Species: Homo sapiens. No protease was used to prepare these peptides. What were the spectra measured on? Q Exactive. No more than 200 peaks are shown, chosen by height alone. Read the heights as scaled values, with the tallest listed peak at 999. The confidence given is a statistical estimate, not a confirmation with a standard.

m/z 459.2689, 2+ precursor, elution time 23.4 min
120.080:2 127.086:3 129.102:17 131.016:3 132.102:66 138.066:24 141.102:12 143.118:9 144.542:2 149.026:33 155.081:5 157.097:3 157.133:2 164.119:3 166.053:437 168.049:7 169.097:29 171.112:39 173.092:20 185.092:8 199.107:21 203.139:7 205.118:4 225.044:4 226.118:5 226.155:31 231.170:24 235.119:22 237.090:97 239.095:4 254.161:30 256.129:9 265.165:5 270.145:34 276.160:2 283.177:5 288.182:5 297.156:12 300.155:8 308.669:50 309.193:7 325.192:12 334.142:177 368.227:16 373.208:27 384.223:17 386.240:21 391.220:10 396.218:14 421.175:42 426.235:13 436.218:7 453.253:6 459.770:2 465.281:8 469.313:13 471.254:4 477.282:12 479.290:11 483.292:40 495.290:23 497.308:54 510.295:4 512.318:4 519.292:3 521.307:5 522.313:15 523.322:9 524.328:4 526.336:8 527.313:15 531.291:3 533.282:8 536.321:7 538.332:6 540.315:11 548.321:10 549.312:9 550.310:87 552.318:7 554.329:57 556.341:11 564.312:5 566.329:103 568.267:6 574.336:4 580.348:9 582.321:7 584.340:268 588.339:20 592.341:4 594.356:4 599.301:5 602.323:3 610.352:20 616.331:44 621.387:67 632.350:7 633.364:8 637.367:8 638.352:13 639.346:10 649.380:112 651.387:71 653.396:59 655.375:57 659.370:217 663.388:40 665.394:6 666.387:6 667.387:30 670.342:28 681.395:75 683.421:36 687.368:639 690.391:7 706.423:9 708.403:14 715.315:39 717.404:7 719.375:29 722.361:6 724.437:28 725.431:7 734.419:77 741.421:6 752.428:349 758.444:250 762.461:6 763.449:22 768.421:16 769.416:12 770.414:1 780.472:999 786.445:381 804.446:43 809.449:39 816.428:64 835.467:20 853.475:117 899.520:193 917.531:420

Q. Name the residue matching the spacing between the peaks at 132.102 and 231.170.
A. The match is valine (V): gap 99.068, residue mass 99.068.

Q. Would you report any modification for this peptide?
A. No modification to report.

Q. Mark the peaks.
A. y1 at 132.102; y2 at 231.170; b2 at 235.119; internal-PQA at 297.156; b5-NH3²⁺ at 300.155; b5²⁺ at 308.669; b3-H2O at 373.208; b3 at 391.220; internal-RPQA at 453.253; y5-NH3 at 510.295; y5 at 527.313; internal-PRPQA at 550.310; a5 at 588.339; b5-NH3 at 599.301; b5 at 616.331; internal-PRPQAV at 649.380; a6 at 659.370; y6-NH3 at 666.387; b6-NH3 at 670.342; y6 at 683.421; b6 at 687.368; y7-NH3 at 763.449; b7-H2O at 768.421; y7 at 780.472; precursor at 917.531

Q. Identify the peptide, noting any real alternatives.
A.
#1 HPRPQAVL (0.99)
Probable co-eluting peptide: TPKGLSPAM[Oxidation] (2+), giving y1 at 166.053; b2 at 199.107; y2 at 237.090; y3 at 334.142; b4 at 384.223; y4 at 421.175; b5 at 497.308; b6 at 584.340; b7 at 681.395; y7 at 719.375; b8 at 752.428; y8 at 816.428